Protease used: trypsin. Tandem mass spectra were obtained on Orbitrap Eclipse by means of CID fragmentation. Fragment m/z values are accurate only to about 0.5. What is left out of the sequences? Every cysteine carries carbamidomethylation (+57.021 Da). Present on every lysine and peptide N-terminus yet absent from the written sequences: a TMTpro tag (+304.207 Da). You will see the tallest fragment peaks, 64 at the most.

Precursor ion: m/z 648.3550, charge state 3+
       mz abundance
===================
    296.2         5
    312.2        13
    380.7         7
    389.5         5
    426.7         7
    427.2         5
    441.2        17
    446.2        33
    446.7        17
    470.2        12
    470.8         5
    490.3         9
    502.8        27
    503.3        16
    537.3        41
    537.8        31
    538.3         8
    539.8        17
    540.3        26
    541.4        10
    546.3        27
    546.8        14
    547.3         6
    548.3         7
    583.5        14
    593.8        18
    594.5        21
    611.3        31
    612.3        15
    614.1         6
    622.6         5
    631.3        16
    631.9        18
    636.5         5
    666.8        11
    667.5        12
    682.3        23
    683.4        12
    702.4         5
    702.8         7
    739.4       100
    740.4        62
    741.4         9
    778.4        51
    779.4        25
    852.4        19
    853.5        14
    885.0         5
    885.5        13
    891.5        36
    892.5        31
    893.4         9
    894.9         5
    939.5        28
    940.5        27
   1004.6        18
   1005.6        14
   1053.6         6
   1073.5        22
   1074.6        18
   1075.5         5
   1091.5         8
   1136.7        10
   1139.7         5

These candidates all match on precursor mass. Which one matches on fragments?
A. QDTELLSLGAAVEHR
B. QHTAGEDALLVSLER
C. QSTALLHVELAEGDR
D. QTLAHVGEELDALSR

A

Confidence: 0.99
Fragment ions: 312.2 [y2], 441.2 [y3], 540.3 [y4], 611.3 [y5], 682.3 [y6], 739.4 [y7], 852.4 [y8], 426.7 [y8++], 939.5 [y9], 470.2 [y9++], 583.5 [y11++], 548.3 [b2], 778.4 [b4], 891.5 [b5], 446.2 [b5++], 1004.6 [b6], 1091.5 [b7], 546.3 [b7++], 666.8 [b10++], 702.8 [b11++], 885.0 [b14++], 1073.5 [b7-H2O], 537.3 [b7-H2O++], 593.8 [b8-H2O++], 631.3 [b3-H2O or b9++], 541.4 [y4 13C], 612.3 [y5 13C], 683.4 [y6 13C], 740.4 [y7 13C], 779.4 [b4 13C], 853.5 [y8 13C], 1005.6 [b6 13C], 1074.6 [b7-H2O 13C]